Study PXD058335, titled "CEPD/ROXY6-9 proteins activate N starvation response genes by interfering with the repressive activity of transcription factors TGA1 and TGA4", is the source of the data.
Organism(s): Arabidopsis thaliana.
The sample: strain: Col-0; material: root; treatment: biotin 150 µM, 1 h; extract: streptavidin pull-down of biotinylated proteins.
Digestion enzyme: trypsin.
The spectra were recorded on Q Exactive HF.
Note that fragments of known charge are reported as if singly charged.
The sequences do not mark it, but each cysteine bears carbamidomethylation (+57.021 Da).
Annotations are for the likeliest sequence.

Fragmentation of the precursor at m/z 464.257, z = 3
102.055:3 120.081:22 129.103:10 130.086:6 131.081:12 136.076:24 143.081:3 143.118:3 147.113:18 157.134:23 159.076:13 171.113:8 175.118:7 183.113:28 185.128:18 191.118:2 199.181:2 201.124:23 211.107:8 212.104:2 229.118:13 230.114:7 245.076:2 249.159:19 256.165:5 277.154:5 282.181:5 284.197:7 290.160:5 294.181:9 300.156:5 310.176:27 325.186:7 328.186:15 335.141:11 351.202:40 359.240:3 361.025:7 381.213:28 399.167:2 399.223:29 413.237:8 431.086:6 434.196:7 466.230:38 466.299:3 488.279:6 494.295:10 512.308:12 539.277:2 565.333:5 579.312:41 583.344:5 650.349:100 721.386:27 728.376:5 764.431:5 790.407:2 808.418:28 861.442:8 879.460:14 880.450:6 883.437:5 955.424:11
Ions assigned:
- 147.113: y1
- 294.181: y2
- 351.202: y3
- 466.230: y4
- 579.312: y5
- 290.160: y5^2
- 650.349: y6
- 721.386: y7
- 808.418: y8
- 879.460: y9
- 229.118: b2
- 328.186: b3
- 399.223: b4
- 512.308: b5
- 583.344: b6
- 129.103: y1-18
- 130.086: y1-17
- 277.154: y2-17
- 790.407: y8-18
- 861.442: y9-18
- 211.107: b2-18
- 310.176: b3-18
- 381.213: b4-18
- 494.295: b5-18
- 565.333: b6-18
- 102.055: a1
- 201.124: a2
- 131.081: AS-28 internal
- 143.081: AA internal
- 143.118: VA-28 internal
- 157.134: AI-28 internal
- 159.076: AS internal
- 171.113: VA internal
- 185.128: AI internal
- 212.104: ASA-18 internal
- 230.114: ASA internal
- 256.165: AIA internal
- 284.197: VAI internal
- 300.156: ALD internal
- 120.081: immonium F
Best match: EVVAIASAALDGFK 0.99
Formula: C63H103N15O20
Bond coverage: 12 of 13
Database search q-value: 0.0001